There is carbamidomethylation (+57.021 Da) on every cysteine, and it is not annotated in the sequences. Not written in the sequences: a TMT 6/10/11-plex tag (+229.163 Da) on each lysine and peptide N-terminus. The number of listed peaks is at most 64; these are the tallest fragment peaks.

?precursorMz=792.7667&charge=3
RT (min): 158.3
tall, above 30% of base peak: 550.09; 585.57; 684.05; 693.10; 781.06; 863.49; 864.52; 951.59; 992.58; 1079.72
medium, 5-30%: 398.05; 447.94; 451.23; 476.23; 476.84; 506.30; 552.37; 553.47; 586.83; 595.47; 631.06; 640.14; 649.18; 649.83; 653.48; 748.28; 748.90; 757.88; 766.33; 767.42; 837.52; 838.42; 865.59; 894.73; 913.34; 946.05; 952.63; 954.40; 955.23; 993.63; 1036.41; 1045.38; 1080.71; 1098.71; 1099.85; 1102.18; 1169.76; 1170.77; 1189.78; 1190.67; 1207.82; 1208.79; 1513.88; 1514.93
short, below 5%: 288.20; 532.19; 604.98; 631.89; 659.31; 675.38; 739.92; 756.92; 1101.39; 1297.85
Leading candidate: YIFLAGGFAQSEPLTTYLR - firm
Modified residues: only the fixed ones
Elemental formula: C110[13C]4H171N24[15N]O30
Error: +2.3 ppm
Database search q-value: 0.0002
Source protein: Heat shock 70 kDa protein (PAPYR_5840, A0ABQ8UL59)
Observed mass: 2375.278 Da
Order not shown by the fragments: Y1-I2, F3-A5, P13-T15, L18-R19
Fragment assignments:
288.20,y2
451.23,y3
506.30,b2
550.09,b8 2+
552.37,y4
553.47,y4 isotope
585.57,b9 2+
595.47,y10-H2O 2+
631.06,y11-H2O 2+
640.14,y11 2+
649.83,b10 2+
653.48,y5 or b3
684.05,b11-H2O 2+
693.10,b11 2+
757.88,b12 2+
766.33,y6 or b4
837.52,b5
838.42,b5 isotope
863.49,y7
864.52,y7 isotope
894.73,b6
913.34,b15 2+
951.59,b7
952.63,b7 isotope
992.58,y8
993.63,y8 isotope
1045.38,b17 2+
1079.72,y9
1080.71,y9 isotope
1098.71,b8
1169.76,b9
1190.67,y10-NH3
1207.82,y10
1208.79,y10 isotope
1297.85,b10
1513.88,b12
1514.93,b12 isotope

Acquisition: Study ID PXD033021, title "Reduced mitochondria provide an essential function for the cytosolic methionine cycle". Material from Paratrimastix pyriformis was analysed. Experimental condition: material: cells; tmt channels: differential centrifugation subcellular fractions (LOPIT). Proteins were digested with trypsin. Fragmentation: CID; instrument: Orbitrap Fusion. Fragment tolerance: 0.5 m/z.